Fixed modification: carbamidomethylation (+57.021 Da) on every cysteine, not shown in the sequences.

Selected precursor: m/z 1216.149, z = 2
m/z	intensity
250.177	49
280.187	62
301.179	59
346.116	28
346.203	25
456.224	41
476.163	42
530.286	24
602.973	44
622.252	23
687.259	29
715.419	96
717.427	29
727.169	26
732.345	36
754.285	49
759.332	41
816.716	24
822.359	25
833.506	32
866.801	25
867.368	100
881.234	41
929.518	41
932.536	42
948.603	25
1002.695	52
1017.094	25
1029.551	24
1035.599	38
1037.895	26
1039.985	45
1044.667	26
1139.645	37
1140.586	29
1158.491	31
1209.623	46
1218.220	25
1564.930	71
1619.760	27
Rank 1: FCNAFNIPLVNLVDVPGFLPGK
Conf.: tentative
Not ruled out: none found
Marked peaks:
y7 715.419
y9 929.518
y15 1564.930
b6 754.285
b7 867.368
b4-NH3 476.163
b5-H2O 622.252

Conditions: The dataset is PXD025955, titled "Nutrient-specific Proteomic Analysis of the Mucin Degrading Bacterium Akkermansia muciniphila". Biological source: Akkermansia muciniphila ATCC BAA-835. Whole-cell proteins separated by SDS-PAGE, in-gel reduced, alkylated and trypsin digested; nano-LC-MS/MS on nanoACQUITY UPLC with LTQ Orbitrap XL or Eksigent nanoLC-2D with LTQ XL. Experimental condition: strain: ATCC BAA-835; material: whole cells. enzyme=trypsin.